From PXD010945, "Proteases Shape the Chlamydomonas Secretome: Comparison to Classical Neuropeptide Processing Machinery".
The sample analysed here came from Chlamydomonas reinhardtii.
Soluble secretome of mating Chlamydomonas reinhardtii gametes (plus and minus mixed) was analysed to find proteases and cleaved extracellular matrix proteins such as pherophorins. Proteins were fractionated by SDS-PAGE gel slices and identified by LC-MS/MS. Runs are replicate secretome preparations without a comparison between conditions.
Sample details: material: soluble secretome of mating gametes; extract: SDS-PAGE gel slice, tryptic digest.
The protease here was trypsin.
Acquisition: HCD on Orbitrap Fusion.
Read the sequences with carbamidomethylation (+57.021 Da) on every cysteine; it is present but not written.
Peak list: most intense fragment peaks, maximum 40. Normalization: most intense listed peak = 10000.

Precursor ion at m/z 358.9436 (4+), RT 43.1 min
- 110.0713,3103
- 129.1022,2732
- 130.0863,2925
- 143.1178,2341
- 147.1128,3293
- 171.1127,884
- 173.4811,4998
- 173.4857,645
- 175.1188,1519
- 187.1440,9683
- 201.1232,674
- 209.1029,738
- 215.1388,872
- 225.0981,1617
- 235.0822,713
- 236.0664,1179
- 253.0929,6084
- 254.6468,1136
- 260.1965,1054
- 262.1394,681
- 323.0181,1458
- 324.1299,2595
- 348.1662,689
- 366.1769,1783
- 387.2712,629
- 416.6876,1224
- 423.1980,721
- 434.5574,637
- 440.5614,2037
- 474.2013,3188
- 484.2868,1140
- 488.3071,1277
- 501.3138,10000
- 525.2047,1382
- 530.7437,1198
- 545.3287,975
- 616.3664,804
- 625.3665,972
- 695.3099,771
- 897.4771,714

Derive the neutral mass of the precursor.
Multiplying (m/z − 1.00728) by 4 gives a neutral mass of 1431.745 Da.

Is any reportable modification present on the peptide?
None to report.

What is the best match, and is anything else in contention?
LDHAVGNTHDLIK
ID confidence: 99%

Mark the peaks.
ion	m/z
imm(H)	110.0713
y1-H2O	129.1022
y1-NH3	130.0863
y1	147.1128
y3++	187.1440
a2	201.1232
y2	260.1965
int DHA	324.1299
b3-H2O	348.1662
b3	366.1769
int DHAV	423.1980
y12+++	440.5614
y4	488.3071
b10++	530.7437
y5	625.3665
y8	897.4771

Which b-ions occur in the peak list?
b3 and b10.